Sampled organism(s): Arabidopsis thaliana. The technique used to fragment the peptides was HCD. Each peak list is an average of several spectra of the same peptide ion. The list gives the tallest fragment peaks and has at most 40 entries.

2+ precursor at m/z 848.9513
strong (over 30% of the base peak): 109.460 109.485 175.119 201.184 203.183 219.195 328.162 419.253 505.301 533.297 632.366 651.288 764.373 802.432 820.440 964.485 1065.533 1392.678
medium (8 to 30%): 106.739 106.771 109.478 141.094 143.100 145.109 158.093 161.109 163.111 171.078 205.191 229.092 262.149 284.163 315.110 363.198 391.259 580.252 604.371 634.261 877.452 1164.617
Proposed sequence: [+304.2054]-NNVTSIIAGC[+57.0215]TSR (confident)
Formula: C62[13C]7H121N22[15N]O24S
Theoretical neutral mass: 1695.8881 Da
Bonds covered: 11 of 12
Species: Arabidopsis thaliana
Residues the ladder does not order: G9-C10
Interpreted peaks: 175.119 y1 | 262.149 y2 | 363.198 y3 | 580.252 y5 | 651.288 y6 | 764.373 y7 | 877.452 y8 | 964.485 y9 | 1065.533 y10 | 1164.617 y11 | 419.253 b1 | 533.297 b2 | 632.366 b3 | 820.440 b5 | 158.093 y1-17 | 634.261 y6-17 | 802.432 b5-18 | 391.259 a1 | 505.301 a2 | 604.371 a3